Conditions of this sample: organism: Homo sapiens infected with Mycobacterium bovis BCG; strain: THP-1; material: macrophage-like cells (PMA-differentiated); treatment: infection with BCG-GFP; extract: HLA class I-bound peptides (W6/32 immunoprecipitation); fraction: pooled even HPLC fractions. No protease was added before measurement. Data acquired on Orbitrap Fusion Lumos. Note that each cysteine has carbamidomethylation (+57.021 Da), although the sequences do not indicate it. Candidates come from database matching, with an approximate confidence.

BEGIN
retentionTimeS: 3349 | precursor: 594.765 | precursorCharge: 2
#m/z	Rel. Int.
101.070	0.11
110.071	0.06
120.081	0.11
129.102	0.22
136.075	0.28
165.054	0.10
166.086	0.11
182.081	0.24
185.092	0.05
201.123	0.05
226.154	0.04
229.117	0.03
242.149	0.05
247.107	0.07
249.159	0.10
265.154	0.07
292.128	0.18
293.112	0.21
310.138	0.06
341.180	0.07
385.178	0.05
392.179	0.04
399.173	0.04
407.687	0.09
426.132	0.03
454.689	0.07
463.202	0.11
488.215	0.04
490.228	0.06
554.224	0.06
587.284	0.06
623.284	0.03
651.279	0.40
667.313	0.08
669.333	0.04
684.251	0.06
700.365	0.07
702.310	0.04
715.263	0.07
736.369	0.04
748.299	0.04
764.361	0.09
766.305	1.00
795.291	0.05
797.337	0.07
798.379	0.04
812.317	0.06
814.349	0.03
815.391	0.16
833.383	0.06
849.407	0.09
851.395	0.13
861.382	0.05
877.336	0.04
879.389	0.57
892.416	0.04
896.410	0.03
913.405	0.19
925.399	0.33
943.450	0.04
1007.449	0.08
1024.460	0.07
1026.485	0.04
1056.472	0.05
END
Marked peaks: y1 +Y 182.081, y2 +Q 310.138, b3 +DPK 341.180, b4 +M[Oxidation] 488.215, b5 +Y 651.279, b6 +D 766.305, b7 +L 879.389, b8 +Q 1007.449, y2-H2O 292.128, y2-NH3 293.112, y8-NH3 1056.472, b5-CH4SO 587.284, b6-CH4SO 702.310, b6-H2O 748.299, b7-CH4SO 815.391, b7-H2O 861.382, b8-CH4SO 943.450, a2 185.092, a5 623.284, a7 851.395, int(DL-CO) 201.123, int(PK) 226.154, int(DL) 229.117, int(LQ) 242.149, int(YDL) 392.179, int(M[Oxidation]YD) 426.132, int(KM[Oxidation]YD) 554.224, int(PKM[Oxidation]YDL) 764.361, immonium Q 101.070, immonium Y 136.075
Call: DPKM[Oxidation]YDLQY, 0.99
Mods: oxidation on M4
Formula: C53H77N11O18S
Calculated monoisotopic mass: 1187.5169 Da
Matched intensity: 61%
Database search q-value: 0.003
Protein match: E3 SUMO-protein ligase CBX4 (CBX4, O00257)
Residues: 165-173
Neutral mass: 1187.515 Da
Order not shown by the fragments: D1-K3